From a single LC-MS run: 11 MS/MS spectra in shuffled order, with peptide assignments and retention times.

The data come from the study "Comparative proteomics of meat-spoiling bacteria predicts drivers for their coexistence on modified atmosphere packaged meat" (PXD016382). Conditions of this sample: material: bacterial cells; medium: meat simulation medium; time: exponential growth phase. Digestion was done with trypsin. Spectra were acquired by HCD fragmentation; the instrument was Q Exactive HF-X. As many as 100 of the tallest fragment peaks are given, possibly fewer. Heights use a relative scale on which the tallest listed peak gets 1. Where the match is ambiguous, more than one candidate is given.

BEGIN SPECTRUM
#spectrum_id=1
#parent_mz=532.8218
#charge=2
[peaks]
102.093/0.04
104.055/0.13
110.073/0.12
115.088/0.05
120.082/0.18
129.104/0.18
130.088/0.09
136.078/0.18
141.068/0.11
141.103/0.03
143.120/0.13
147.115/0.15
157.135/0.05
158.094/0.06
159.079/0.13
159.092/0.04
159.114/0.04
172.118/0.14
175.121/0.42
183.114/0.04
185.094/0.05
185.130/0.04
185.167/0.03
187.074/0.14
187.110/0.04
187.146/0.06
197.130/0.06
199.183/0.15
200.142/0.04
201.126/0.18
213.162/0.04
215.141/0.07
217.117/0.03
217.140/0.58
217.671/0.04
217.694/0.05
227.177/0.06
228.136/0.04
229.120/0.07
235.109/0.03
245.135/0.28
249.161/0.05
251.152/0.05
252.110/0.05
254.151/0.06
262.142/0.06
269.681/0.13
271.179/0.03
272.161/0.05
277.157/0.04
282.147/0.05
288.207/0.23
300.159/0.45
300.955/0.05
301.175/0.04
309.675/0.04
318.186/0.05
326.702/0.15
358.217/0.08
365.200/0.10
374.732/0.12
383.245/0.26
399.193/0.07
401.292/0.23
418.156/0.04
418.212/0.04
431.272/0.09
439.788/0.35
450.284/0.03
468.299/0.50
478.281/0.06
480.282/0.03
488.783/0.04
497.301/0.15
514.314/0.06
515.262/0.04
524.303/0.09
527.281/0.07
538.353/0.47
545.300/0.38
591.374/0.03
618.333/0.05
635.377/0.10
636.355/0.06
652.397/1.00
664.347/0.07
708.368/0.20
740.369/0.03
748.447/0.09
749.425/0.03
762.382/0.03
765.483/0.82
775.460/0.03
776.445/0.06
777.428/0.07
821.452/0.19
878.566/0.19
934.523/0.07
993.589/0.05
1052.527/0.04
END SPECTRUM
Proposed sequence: ADILNHLIR
Match probability: 99%
Fragment matches: imm(H) (110.073), y1-NH3 (158.094), a2 (159.079), y1 (175.121), b2 (187.074), int(IL-CO) (199.183), int(LN-CO) (200.142), int(DI-CO) (201.126), int(IL) (227.177), int(LN) (228.136), int(DI) (229.120), int(HL) (251.152), int(NH) (252.110), y4^2 (269.681), y2-NH3 (271.179), a3 (272.161), b3-H2O (282.147), y2 (288.207), b3 (300.159), y5-NH3^2 (318.186), y5^2 (326.702), int(LNH) (365.200), y6-NH3^2 (374.732), y6^2 (383.245), y3 (401.292), y7-NH3^2 (431.272), y7^2 (439.788), int(ILNH) (478.281), y8^2 (497.301), precursor-NH3^2 (524.303), y4 (538.353), a6 (636.355), y5 (652.397), b6 (664.347), y6 (765.483), b7 (777.428), y7 (878.566), y8 (993.589)
Probable co-eluting peptide: MLLYPSVDK/2 at m/z 533.29, with y1 (147.115), b2 (245.135), y2 (262.142), b3 (358.217), y5 (545.300), y6 (708.368), y7 (821.452)
Elution time: 47.1 minutes

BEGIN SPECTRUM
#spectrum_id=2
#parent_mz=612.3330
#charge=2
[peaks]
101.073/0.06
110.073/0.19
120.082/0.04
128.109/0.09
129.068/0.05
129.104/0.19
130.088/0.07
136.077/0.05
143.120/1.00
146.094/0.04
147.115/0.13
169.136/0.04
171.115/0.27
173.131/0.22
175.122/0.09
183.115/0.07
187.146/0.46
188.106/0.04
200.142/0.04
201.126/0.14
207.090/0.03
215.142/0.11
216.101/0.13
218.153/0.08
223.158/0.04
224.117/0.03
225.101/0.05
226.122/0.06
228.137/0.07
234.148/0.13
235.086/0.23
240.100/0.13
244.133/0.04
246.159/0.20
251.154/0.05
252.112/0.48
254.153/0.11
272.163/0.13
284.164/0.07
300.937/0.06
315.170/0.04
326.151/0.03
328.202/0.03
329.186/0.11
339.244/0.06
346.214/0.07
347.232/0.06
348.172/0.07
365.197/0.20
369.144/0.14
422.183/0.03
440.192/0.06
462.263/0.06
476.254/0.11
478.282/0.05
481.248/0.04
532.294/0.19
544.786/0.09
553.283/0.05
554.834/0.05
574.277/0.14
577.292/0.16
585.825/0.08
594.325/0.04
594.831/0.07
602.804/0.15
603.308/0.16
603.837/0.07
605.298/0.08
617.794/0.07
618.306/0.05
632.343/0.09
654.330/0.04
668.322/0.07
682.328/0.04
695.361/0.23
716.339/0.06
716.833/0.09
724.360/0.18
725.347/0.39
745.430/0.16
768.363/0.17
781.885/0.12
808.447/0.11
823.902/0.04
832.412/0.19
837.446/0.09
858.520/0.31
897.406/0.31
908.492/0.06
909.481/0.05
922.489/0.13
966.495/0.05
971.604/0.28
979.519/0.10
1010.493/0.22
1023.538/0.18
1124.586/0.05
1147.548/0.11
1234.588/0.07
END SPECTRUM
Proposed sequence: VTTNLYWQAK
Match probability: 99%
Fragment matches: imm(Q) (101.073), y1-H2O (129.104), y1-NH3 (130.088), imm(Y) (136.077), y1 (147.115), a2 (173.131), b2-H2O (183.115), y2-H2O (200.142), b2 (201.126), y2 (218.153), b3-H2O (284.164), y3-H2O (328.202), y3-NH3 (329.186), y3 (346.214), y4 (532.294), y5 (695.361), y6 (808.447), y7 (922.489), y8 (1023.538), y9 (1124.586)
Probable co-eluting peptide: GITINTSHIEYETEAR/3 at m/z 611.98, with b2 (171.115), y1 (175.122), y2 (246.159), b3 (272.163), y4 (476.254), y5 (605.298), y6 (768.363), y7 (897.406), y8 (1010.493), y9 (1147.548), y10 (1234.588)
Elution time: 43.2 minutes

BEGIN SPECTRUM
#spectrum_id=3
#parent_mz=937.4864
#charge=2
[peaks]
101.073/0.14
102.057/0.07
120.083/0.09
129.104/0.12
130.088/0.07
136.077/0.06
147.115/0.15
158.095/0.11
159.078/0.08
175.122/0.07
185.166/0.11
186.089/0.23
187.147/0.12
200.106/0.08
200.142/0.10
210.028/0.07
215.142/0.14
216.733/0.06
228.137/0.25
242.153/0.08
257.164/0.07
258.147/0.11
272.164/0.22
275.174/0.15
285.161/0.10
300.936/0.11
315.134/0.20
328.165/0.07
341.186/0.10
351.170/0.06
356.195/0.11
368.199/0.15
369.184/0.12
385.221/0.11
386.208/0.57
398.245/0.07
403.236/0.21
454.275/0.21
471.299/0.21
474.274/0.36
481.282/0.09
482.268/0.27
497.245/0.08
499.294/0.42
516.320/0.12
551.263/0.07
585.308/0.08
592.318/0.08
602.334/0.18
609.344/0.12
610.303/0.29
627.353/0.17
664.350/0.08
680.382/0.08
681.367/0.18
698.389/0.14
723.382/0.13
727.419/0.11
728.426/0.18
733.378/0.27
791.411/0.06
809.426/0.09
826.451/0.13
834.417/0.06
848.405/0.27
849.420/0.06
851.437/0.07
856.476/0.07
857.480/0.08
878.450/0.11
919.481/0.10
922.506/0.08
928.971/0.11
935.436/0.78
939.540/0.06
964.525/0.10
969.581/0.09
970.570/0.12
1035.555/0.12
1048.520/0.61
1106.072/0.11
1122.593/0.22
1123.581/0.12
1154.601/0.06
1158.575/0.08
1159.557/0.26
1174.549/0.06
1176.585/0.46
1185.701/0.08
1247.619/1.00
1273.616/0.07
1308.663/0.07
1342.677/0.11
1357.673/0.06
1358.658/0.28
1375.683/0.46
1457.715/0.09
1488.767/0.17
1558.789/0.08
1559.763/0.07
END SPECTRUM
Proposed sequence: TGLNLQAQLSDMQAQQK
Match probability: 99%
Fragment matches: imm(Q) (101.073), y1-H2O (129.104), y1-NH3 (130.088), y1 (147.115), b2 (159.078), int(QA) (200.106), int(LN-CO) (200.142), int(LN) (228.137), int(LQ) (242.153), y2-H2O (257.164), y2-NH3 (258.147), b3 (272.164), y2 (275.174), int(GLN) (285.161), int(QAQ) (328.165), int(NLQ) (356.195), b4-H2O (368.199), b4-NH3 (369.184), y3-H2O (385.221), b4 (386.208), int(GLNL) (398.245), y3 (403.236), a5 (471.299), y4 (474.274), b5-H2O (481.282), b5-NH3 (482.268), b5 (499.294), y5-NH3 (585.308), y5 (602.334), b6-H2O (609.344), b6 (627.353), b7-H2O (680.382), b7-NH3 (681.367), b7 (698.389), y6 (733.378), b8-NH3 (809.426), b8 (826.451), y7 (848.405), y16-NH3^2 (878.450), b9-NH3 (922.506), precursor-NH3^2 (928.971), y8 (935.436), b9 (939.540), y9 (1048.520), b11-H2O (1123.581), y10-H2O (1158.575), y10-NH3 (1159.557), y10 (1176.585), y11 (1247.619), y12-H2O (1357.673), y12-NH3 (1358.658), y12 (1375.683), y13 (1488.767)
Elution time: 50.2 minutes

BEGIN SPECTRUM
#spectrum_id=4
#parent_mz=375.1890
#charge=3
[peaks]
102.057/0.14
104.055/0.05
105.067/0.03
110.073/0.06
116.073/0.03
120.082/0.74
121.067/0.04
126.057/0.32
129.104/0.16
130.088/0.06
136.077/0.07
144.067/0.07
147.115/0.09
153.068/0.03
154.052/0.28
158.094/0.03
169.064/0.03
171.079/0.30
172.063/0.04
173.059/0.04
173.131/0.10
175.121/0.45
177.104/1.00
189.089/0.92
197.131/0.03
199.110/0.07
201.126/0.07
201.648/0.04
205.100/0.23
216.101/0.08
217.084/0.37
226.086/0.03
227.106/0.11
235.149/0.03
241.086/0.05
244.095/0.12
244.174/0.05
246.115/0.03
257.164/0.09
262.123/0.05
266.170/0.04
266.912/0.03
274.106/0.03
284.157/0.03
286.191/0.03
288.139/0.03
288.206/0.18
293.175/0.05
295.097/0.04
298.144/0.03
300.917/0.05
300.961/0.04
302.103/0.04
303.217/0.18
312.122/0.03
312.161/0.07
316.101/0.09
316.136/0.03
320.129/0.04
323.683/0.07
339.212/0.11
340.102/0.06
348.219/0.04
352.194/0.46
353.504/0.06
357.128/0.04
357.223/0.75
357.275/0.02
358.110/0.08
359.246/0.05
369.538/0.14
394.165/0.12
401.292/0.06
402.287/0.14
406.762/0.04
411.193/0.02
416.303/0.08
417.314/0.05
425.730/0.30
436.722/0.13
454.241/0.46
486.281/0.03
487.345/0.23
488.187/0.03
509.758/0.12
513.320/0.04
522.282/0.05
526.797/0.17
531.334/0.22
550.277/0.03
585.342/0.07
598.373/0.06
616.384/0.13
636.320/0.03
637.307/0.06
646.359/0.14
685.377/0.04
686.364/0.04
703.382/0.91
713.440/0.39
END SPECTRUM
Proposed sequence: SEGFGDEVKR
Match probability: 99%
Fragment matches: imm(E) (102.057), imm(F) (120.082), y1-NH3 (158.094), int(GD) (173.059), y1 (175.121), int(GF-CO) (177.104), a2 (189.089), y3^2 (201.648), int(GF) (205.100), b2 (217.084), a3 (246.115), y4-H2O^2 (257.164), int(GFG) (262.123), y4^2 (266.170), b3 (274.106), y7^3 (284.157), y2-NH3 (286.191), int(GDE) (302.103), y2 (303.217), int(FGD) (320.129), y5^2 (323.683), y6^2 (352.194), y3 (402.287), y7^2 (425.730), y8^2 (454.241), y9-H2O^2 (509.758), y4-H2O (513.320), y4 (531.334), y5 (646.359), y6-H2O (685.377), y6 (703.382)
Elution time: 29.1 minutes

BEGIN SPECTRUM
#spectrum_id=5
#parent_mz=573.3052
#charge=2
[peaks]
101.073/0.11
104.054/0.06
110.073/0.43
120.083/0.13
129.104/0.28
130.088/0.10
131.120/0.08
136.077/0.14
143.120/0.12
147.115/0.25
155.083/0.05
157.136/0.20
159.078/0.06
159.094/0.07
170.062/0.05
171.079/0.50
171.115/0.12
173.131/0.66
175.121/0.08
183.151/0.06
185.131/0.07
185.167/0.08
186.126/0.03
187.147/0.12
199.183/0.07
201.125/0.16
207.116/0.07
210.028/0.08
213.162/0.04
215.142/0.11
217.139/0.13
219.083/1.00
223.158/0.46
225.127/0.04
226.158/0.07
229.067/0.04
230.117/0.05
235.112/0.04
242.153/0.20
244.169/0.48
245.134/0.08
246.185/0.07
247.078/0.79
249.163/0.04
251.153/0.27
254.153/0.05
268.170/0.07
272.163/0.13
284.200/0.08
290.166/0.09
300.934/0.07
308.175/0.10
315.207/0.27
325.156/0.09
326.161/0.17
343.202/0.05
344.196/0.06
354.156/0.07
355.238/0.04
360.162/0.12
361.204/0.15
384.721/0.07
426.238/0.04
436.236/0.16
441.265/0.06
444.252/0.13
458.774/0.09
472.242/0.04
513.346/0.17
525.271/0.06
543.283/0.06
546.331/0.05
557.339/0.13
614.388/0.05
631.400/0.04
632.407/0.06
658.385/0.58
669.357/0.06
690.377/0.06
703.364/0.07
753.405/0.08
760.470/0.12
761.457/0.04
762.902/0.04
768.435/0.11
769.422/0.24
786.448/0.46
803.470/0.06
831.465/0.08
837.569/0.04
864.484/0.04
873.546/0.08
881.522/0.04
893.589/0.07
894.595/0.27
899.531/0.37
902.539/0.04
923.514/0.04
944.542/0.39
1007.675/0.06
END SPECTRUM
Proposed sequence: DMLQTLEAPK
Match probability: 99%
Fragment matches: imm(Q) (101.073), imm(M) (104.054), y1-H2O (129.104), y1-NH3 (130.088), y1 (147.115), a2 (219.083), y2-H2O (226.158), b2-H2O (229.067), y2 (244.169), b2 (247.078), y3 (315.207), int(LQT) (343.202), b3 (360.162), y7-H2O^2 (384.721), y4-H2O (426.238), y8-H2O^2 (441.265), y4 (444.252), y5 (557.339), y6 (658.385), y7-H2O (768.435), y7-NH3 (769.422), y7 (786.448), y8-H2O (881.522), y8 (899.531)
Probable co-eluting peptide: HIGPLLPGIVK/2 at m/z 572.37, with y2 (246.185), b2 (251.153), b3 (308.175), y5 (513.346), b6 (631.400), y9 (893.589)
Elution time: 49.3 minutes

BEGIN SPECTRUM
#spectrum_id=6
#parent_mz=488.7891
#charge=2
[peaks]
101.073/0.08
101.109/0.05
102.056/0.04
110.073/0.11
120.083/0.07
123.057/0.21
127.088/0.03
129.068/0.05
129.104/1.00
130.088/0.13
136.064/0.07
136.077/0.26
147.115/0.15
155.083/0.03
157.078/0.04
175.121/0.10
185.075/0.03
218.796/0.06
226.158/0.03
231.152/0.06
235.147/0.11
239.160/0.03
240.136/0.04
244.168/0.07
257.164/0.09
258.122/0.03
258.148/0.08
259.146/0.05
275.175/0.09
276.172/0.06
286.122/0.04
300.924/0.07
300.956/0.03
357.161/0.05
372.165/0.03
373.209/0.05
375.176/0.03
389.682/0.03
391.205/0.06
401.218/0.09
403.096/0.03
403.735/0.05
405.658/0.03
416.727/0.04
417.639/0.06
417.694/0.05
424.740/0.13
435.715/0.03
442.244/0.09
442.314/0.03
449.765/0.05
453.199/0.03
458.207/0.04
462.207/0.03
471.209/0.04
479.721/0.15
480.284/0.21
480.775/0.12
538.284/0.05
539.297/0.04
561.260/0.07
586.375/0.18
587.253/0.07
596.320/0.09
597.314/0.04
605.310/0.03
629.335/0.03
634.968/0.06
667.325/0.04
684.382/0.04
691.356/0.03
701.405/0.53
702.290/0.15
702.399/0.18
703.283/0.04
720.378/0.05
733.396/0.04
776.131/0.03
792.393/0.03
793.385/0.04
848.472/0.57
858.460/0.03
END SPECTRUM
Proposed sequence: KFDVSRPK
Match probability: 99%
Fragment matches: a1 (101.109), imm(F) (120.083), y1-H2O (129.104), y1-NH3 (130.088), y1 (147.115), y2-H2O (226.158), y4-H2O^2 (235.147), y2 (244.168), b2-NH3 (259.146), b2 (276.172), b3 (391.205), y7^2 (424.740), y5 (586.375), y6-NH3 (684.382), y6 (701.405), y7 (848.472)
Elution time: 25.5 minutes

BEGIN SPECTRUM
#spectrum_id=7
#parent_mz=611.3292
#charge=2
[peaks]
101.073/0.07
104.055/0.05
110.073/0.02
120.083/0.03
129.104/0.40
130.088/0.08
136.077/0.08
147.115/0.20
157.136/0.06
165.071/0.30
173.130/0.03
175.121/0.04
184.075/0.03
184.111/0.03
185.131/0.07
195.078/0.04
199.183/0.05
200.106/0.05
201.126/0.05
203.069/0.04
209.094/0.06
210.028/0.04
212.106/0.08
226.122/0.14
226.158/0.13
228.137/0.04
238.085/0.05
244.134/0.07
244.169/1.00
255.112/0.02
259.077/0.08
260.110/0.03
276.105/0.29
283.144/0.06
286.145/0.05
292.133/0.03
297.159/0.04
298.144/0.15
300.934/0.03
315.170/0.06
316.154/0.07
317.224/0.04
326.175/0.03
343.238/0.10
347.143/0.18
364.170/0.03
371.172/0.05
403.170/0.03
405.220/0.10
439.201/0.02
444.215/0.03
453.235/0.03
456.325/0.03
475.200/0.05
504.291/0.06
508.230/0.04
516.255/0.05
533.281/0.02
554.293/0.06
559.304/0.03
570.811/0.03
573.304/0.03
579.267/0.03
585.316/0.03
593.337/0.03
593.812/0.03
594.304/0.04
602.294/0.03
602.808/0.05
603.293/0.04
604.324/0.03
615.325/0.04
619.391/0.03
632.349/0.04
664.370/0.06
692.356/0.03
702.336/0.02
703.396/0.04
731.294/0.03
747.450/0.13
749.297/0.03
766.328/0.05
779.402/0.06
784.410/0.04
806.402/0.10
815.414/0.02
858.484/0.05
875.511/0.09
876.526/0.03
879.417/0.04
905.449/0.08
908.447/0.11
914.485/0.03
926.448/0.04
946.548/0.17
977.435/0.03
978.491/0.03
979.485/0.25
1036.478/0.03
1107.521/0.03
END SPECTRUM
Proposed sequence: M(ox)QAQGAYLVPK
Match probability: 99%
Fragment matches: imm(Q) (101.073), imm(M) (104.055), y1-H2O (129.104), y1-NH3 (130.088), imm(Y) (136.077), y1 (147.115), b2-CH4SO (212.106), y2-H2O (226.158), y2 (244.169), b2-NH3 (259.077), b2 (276.105), b3-CH4SO (283.144), int(GAY) (292.133), y3 (343.238), b3 (347.143), int(GAYL) (405.220), y4 (456.325), b4 (475.200), precursor-NH3^2 (602.808), y5 (619.391), y7 (747.450), b7-NH3 (749.297), b7 (766.328), b8-CH4SO (815.414), y8-NH3 (858.484), y8 (875.511), b8 (879.417), b9-CH4SO (914.485), y9 (946.548), b9 (978.491)
Probable co-eluting peptide: DKAEDAFEAVK/2 at m/z 611.81, with b2 (244.134), b3 (315.170), y3 (317.224), b4 (444.215), y5 (593.337), y7 (779.402), y8 (908.447), b9 (977.435), y9 (979.485)
Elution time: 38.0 minutes

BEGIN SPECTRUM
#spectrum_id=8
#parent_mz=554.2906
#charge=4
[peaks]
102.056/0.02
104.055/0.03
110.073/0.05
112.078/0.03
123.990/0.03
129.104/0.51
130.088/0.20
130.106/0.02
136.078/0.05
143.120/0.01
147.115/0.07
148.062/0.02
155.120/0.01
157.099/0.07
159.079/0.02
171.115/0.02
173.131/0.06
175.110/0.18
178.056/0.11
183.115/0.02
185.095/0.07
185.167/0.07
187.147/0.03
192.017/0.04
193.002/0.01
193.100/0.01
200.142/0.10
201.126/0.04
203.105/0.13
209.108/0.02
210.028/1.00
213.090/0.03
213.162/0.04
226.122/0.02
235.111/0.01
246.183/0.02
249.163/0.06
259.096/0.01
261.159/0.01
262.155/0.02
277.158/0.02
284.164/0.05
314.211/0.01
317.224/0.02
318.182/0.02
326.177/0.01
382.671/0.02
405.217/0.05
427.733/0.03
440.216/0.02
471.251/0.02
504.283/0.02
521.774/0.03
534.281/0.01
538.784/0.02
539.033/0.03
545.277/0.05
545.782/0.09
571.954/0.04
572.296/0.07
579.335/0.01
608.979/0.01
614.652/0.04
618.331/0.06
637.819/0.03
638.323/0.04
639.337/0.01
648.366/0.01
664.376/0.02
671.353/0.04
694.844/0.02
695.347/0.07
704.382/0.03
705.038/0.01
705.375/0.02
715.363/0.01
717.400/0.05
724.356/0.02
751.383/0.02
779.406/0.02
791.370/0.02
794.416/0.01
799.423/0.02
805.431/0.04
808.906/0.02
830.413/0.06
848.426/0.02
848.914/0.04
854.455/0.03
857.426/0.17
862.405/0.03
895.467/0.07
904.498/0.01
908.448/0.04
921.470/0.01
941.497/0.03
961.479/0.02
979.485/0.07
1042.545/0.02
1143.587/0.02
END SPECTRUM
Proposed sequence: TTVAKPDLNMTTSHVNVSGNK
Match probability: 99%
Fragment matches: imm(M) (104.055), imm(H) (110.073), y1-H2O (129.104), y1-NH3 (130.088), y1-H2O+i (130.106), y1 (147.115), a2 (175.110), b2-H2O (185.095), b2 (203.105), y2 (261.159), b3-H2O (284.164), y3 (318.182), int(PDL) (326.177), y4 (405.217), y8^2 (427.733), y9^2 (471.251), y5 (504.283), y10^2 (521.774), y16^3 (571.954), y11^2 (572.296), y17^3 (614.652), y6 (618.331), y12^2 (637.819), y18^3 (638.323), y19^3 (671.353), y13^2 (694.844), y20^3 (705.038), y20^3+i (705.375), y7 (717.400), y14^2 (751.383), y15^2 (808.906), y16-H2O^2 (848.426), y16-NH3^2 (848.914), y8 (854.455), y16^2 (857.426), y17^2 (921.470), y9 (941.497), y10 (1042.545), y11 (1143.587)
Elution time: 37.0 minutes

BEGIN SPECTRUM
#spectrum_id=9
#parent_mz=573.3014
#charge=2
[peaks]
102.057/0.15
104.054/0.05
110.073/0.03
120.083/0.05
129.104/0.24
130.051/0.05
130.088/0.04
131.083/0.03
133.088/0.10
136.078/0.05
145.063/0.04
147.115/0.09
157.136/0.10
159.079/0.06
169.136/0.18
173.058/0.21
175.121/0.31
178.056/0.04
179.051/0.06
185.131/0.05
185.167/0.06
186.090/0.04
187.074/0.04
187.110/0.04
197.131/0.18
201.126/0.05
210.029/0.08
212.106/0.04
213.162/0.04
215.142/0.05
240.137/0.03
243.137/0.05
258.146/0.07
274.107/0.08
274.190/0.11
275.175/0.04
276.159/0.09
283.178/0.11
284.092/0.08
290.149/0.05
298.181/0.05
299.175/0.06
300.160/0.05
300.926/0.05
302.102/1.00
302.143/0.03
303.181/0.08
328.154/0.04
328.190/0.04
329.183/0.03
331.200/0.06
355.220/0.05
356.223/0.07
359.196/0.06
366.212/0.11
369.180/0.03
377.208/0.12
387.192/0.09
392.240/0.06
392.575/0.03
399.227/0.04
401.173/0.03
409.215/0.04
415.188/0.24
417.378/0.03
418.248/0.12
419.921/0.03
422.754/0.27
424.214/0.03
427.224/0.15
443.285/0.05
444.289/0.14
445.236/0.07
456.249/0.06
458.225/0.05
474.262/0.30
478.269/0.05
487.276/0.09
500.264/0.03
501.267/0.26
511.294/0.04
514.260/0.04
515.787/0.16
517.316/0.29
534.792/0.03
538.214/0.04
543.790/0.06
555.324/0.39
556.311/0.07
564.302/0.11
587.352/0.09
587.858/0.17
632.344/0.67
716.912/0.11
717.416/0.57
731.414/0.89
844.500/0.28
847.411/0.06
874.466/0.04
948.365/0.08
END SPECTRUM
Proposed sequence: DGEIVDVKDR
Match probability: 99%
Fragment matches: imm(E) (102.057), a2 (145.063), int(GE-CO) (159.079), b2 (173.058), y1 (175.121), int(IV-CO) (185.167), int(GE) (187.074), int(IV) (213.162), int(EI-CO) (215.142), int(EI) (243.137), a3 (274.107), b3-H2O (284.092), y2 (290.149), int(GEI) (300.160), b3 (302.102), int(IVD) (328.190), y6^2 (366.212), a4 (387.192), int(GEIV) (399.227), b4 (415.188), y3 (418.248), y7^2 (422.754), y8-H2O^2 (478.269), y8^2 (487.276), b5 (514.260), y9^2 (515.787), y4 (517.316), y5 (632.344), y6 (731.414), y7 (844.500)
Elution time: 32.2 minutes

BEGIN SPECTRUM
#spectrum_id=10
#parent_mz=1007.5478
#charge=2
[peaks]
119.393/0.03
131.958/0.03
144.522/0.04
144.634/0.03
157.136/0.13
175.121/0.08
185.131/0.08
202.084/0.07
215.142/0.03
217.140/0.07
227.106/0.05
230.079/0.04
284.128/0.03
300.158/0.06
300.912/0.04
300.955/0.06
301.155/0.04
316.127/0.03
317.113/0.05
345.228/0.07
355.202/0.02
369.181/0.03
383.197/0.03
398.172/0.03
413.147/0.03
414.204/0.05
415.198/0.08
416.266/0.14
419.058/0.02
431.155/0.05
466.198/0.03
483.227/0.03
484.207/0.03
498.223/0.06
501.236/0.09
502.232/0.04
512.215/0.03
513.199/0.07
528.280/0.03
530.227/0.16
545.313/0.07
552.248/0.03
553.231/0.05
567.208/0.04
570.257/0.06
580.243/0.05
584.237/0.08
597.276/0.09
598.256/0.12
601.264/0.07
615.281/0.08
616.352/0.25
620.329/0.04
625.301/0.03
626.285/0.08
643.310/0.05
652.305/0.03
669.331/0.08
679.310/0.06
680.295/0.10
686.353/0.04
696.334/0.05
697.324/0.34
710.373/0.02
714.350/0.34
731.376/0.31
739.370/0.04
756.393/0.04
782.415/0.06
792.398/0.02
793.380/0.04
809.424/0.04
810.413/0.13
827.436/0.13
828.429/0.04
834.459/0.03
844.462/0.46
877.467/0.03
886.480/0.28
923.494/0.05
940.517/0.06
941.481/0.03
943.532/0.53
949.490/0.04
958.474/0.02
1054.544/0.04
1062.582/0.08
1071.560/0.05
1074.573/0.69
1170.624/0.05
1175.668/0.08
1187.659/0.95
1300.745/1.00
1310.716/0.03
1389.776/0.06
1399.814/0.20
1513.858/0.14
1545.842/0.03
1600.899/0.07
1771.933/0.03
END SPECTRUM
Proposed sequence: AIDNSNVILMVIDAEAGIR
Match probability: 99%
Fragment matches: a2 (157.136), y1 (175.121), b2 (185.131), int(NS) (202.084), int(DN) (230.079), b3 (300.158), int(SNV) (301.155), int(NSN) (316.127), int(DNS) (317.113), y3 (345.228), b4 (414.204), int(NSNV) (415.198), y4 (416.266), int(DNSN) (431.155), b5-H2O (483.227), b5-NH3 (484.207), b5 (501.236), y5-NH3 (528.280), y5 (545.313), b6-NH3 (598.256), b6 (615.281), y6 (616.352), a7 (686.353), b7-H2O (696.334), b7-NH3 (697.324), b7 (714.350), y7 (731.376), b8-H2O (809.424), b8-NH3 (810.413), b8 (827.436), y8 (844.462), b9-NH3 (923.494), b9 (940.517), y9 (943.532), b10-NH3 (1054.544), b10 (1071.560), y10 (1074.573), b11 (1170.624), y11 (1187.659), y12 (1300.745), y13 (1399.814), y14 (1513.858), y15 (1600.899)
Elution time: 69.1 minutes

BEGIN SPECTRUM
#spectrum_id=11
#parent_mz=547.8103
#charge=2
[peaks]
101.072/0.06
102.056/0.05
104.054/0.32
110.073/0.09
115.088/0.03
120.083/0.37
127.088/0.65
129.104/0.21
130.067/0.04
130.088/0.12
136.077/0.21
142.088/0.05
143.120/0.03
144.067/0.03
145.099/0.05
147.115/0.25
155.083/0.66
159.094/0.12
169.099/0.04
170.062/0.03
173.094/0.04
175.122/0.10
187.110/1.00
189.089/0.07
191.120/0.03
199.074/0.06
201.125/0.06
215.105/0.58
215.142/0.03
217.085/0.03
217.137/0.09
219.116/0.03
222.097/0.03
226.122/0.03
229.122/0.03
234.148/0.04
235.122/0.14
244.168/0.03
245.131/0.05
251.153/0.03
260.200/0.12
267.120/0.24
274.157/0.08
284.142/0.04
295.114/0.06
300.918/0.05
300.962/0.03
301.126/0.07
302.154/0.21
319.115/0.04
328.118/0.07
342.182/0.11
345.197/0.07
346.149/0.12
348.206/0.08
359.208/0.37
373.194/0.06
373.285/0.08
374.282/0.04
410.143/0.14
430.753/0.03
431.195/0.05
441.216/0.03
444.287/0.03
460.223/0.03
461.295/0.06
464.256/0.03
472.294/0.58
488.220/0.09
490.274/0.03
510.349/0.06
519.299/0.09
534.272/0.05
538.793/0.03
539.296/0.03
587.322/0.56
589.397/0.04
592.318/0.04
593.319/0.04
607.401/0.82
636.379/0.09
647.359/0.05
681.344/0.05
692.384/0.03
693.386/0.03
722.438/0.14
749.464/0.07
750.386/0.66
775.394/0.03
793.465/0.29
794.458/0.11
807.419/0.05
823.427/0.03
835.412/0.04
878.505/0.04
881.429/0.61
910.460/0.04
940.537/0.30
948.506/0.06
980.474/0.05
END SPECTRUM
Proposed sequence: GPFADPHLLK
Match probability: 99%
Fragment matches: imm(H) (110.073), imm(F) (120.083), a2 (127.088), y1-H2O (129.104), y1-NH3 (130.088), y1 (147.115), b2 (155.083), y2 (260.200), a3 (274.157), b3-H2O (284.142), b3 (302.154), a4 (345.197), int(PHL) (348.206), b4 (373.194), y3 (373.285), int(PFAD) (431.195), a5 (460.223), int(PHLL) (461.295), b5 (488.220), y4 (510.349), y9^2 (519.299), precursor-NH3^2 (539.296), y5 (607.401), y7 (793.465), y8 (940.537), b9 (948.506)
Elution time: 43.0 minutes